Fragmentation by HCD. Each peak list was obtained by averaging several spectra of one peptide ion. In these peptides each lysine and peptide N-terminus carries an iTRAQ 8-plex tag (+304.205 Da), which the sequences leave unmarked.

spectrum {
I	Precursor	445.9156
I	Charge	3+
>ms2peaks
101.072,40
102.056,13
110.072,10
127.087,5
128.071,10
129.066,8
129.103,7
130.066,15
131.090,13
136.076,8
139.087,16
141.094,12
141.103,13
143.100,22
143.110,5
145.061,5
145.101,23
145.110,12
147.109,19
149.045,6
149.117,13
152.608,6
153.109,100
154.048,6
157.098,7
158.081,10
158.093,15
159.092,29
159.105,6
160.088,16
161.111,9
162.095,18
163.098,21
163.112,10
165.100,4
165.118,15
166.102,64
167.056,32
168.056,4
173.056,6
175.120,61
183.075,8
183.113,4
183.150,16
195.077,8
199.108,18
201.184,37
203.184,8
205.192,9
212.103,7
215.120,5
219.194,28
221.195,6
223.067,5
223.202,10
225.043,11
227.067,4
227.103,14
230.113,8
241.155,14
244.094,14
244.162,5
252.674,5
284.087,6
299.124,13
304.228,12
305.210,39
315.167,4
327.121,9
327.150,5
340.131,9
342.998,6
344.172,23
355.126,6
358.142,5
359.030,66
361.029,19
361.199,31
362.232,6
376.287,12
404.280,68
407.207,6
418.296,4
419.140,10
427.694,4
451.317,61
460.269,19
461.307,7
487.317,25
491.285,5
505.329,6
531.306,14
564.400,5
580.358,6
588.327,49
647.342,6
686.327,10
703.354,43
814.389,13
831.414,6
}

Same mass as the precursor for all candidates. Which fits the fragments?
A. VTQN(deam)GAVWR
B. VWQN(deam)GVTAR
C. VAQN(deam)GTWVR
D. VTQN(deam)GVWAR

The answer is A. Series b and y, matched ions: 9 for A, 2 for B, 3 for C and 7 for D.

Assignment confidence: confident
Annotation: y1 = 175.120; y2 = 361.199; y3 = 460.269; y4 = 531.306; y5 = 588.327; y6 = 703.354; y7 = 831.414; b1 = 404.280; b2 = 505.329; y1-NH3 = 158.093; y2-NH3 = 344.172; y6-NH3 = 686.327; y7-NH3 = 814.389; b2-H2O = 487.317; a1 = 376.287; internal N(deam)GA = 244.094; Q immonium = 101.072; W immonium = 159.092; whole tag = 305.210